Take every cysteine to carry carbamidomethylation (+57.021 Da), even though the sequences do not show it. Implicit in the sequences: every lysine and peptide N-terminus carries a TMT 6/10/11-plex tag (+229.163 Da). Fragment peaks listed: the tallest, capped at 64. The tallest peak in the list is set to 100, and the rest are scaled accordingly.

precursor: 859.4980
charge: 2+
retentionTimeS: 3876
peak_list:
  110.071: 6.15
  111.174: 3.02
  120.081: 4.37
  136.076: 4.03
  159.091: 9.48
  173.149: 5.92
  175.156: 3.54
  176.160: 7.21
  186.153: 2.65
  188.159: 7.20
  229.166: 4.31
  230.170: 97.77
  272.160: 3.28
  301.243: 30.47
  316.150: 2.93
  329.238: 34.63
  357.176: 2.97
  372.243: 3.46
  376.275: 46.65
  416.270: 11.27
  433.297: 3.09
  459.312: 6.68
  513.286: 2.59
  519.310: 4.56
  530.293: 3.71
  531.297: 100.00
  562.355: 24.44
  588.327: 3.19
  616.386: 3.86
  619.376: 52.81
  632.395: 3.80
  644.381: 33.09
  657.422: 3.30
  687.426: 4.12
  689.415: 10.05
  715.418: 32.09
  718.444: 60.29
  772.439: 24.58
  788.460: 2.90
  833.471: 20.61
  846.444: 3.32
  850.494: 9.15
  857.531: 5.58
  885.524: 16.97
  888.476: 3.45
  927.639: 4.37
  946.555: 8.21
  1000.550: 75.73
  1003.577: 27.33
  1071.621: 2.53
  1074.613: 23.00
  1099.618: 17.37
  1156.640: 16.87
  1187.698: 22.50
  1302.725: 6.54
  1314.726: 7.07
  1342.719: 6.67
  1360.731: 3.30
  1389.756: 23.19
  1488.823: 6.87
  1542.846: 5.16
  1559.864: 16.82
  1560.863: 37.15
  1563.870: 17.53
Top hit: VSDLAGLDVGWK (very strong, 99%)
PTMs: only the fixed ones; Molecular formula: C73[13C]8H130N16[15N]2O22; Calculated monoisotopic mass: 1716.9816 Da; Precursor error: -0.1 ppm; Share of listed intensity explained: 82%; Backbone bonds with an ion: 11 of 11; Protein: Peroxisomal bifunctional enzyme (Ehhadh, Q9DBM2); Protein positions: 516-527; Measured neutral mass: 1716.981 Da
Peak labels: y1 376.28; y2 562.36; y3 619.38; y4 718.44; y5 833.47; y6 946.56; y7 1003.58; y8 1074.61; y9 1187.70; y10 1302.73; y11 1389.76; b1 329.24; b2 416.27; b3 531.30; b4 644.38; b5 715.42; b6 772.44; b7 885.52; b8 1000.55; b9 1099.62; b10 1156.64; b11 1342.72; b3-18 513.29; a1 301.24; a4 616.39; a5 687.43; a7 857.53; a9 1071.62; a11 1314.73; prec-18^2 850.49; int. SDL 316.15; int. DLAG 357.18; imm(W) 159.09; cleaved tag 230.17

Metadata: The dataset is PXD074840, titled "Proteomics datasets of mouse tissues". The origin of the sample is Mus musculus. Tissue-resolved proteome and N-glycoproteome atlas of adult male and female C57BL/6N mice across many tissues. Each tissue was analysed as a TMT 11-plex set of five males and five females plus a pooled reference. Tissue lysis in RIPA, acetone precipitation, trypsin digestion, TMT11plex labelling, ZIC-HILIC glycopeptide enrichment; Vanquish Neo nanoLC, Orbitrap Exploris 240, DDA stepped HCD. Digestion: trypsin. Run on Orbitrap Exploris 240, fragmented with HCD.